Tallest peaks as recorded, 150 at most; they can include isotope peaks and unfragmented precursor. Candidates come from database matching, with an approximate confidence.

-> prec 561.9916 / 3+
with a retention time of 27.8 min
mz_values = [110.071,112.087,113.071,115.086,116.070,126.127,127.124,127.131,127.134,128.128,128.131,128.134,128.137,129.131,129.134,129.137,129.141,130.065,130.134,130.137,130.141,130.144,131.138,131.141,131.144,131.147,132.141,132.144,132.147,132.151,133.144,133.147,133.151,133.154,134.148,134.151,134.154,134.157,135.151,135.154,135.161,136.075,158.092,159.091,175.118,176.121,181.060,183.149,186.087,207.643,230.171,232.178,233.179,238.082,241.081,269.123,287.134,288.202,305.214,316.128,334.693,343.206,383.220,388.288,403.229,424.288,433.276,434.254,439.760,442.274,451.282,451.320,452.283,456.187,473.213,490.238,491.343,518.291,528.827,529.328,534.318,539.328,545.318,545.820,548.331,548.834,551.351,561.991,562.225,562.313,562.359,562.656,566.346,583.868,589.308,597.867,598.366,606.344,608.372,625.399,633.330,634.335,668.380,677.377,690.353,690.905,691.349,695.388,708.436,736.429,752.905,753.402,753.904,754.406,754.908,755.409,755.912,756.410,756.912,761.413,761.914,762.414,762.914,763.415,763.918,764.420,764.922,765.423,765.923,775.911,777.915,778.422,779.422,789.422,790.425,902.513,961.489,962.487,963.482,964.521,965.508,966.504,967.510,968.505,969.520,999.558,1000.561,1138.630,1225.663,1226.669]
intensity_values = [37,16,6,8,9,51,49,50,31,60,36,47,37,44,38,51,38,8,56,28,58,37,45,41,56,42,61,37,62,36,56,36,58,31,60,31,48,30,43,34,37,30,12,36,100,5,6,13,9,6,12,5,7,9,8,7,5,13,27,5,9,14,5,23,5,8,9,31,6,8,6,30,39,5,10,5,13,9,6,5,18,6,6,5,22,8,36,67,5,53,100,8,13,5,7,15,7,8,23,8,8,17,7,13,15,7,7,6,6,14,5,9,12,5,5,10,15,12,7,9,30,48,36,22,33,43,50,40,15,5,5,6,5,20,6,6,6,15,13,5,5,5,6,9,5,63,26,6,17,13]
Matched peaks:
110.071 imm(H)
112.087 imm(R-NH3)
126.127 tag reporter
127.124 tag reporter
127.131 tag reporter
127.134 tag reporter
128.128 tag reporter
128.131 tag reporter
128.134 tag reporter
128.137 tag reporter
129.131 tag reporter
129.134 tag reporter
129.137 tag reporter
129.141 tag reporter
130.134 tag reporter
130.137 tag reporter
130.141 tag reporter
130.144 tag reporter
131.138 tag reporter
131.141 tag reporter
131.144 tag reporter
131.147 tag reporter
132.141 tag reporter
132.144 tag reporter
132.147 tag reporter
132.151 tag reporter
133.144 tag reporter
133.147 tag reporter
133.151 tag reporter
133.154 tag reporter
134.148 tag reporter
134.151 tag reporter
134.154 tag reporter
134.157 tag reporter
135.151 tag reporter
135.154 tag reporter
135.161 tag reporter
158.092 y(1)-NH3
159.091 imm(W)
175.118 y(1)
176.121 y(1) isotope
287.134 y(2)-NH3
305.214 whole tag
334.693 b(3)-NH3(2+)
343.206 b(3)(2+)
383.220 b(4)-NH3(2+)
439.760 b(5)-NH3(2+)
442.274 b(1)
473.213 y(3)-NH3
490.238 y(3)
539.328 b(7)-H2O(2+)
548.331 b(7)(2+)
548.834 b(7)(2+) isotope
561.991 precursor(3+)
589.308 y(4)
597.867 b(8)(2+)
598.366 b(8)(2+) isotope
668.380 b(3)-NH3
690.353 y(5)
690.905 b(9)(2+)
789.422 y(6)
790.425 y(6) isotope
902.513 y(7)
999.558 y(8)
1000.561 y(8) isotope
1138.630 y(9)-NH3
1225.663 y(10)-NH3
1226.669 y(10)-NH3 isotope
Best match: [TMTpro]-HSRPIVTVWER [99%]
Modified residues: a TMTpro tag on the N-terminus; Theoretical neutral mass: 1682.9541 Da; Mass error: -0.7 ppm; Matched intensity: 64%; Bonds covered: 9 of 10; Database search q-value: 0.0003; From protein: Regulation of nuclear pre-mRNA domain-containing protein 1A (RPRD1A, Q96P16); Location: 36-46; Organism: Homo sapiens; Neutral mass: 1682.953 Da

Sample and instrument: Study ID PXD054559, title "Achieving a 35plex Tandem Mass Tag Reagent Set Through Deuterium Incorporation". The material is from Homo sapiens. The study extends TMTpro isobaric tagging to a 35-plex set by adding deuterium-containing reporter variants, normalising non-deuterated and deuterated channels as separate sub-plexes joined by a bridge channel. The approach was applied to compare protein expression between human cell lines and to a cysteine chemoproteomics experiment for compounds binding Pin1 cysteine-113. Sample conditions: material: cells. The enzyme used for digestion was trypsin. Fragmented using HCD.